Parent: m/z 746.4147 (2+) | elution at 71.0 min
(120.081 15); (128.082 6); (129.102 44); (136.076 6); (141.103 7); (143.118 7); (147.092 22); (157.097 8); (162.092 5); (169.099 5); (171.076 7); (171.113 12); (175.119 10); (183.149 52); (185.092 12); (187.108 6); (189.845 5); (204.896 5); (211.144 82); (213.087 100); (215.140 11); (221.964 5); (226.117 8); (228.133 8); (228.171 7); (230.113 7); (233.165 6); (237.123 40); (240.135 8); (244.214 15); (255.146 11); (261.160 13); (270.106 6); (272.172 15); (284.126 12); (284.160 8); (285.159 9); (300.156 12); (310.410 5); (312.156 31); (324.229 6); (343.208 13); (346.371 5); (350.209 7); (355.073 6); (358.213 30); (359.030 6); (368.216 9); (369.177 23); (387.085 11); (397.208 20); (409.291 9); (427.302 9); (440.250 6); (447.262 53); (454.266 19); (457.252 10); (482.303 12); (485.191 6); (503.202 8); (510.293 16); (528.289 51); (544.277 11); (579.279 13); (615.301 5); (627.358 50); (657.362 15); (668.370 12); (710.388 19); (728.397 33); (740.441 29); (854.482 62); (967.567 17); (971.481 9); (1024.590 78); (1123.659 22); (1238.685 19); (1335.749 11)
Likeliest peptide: GVPDVGLNLVANAPR
P(correct): 0.99
Modified residues: none; Chemical formula: C65H110N20O20; Calculated monoisotopic mass: 1490.8205 Da; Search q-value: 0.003; Precursor neutral mass: 1490.815 Da; Peptide ends: one end was not made by the enzyme; Order taken from the database: G1-V2
Labelled peaks: 129.102 -> a(2); 157.097 -> b(2); 175.119 -> y(1); 255.146 -> y(2)-17; 272.172 -> y(2); 312.156 -> int VPD; 343.208 -> y(3); 369.177 -> b(4); 457.252 -> y(4); 528.289 -> y(5); 627.358 -> y(6); 668.370 -> y(13)^2; 740.441 -> y(7); 854.482 -> y(8); 967.567 -> y(9); 1024.590 -> y(10); 1123.659 -> y(11); 1238.685 -> y(12); 1335.749 -> y(13)

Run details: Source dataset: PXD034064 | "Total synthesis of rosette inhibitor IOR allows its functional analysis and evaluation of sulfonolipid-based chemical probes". The study examines the function and protein binding partners of the bacterial sulfonolipid IOR-1A, an inhibitor of rosette formation in the choanoflagellate Salpingoeca rosetta. Synthetic photoaffinity IOR probes were applied to live cells or lysates of S. rosetta and of the bacteria Algoriphagus machipongonensis and Echinicola pacifica. After UV crosslinking, probe-bound proteins were enriched and identified by chemical proteomics. For digestion, trypsin was used.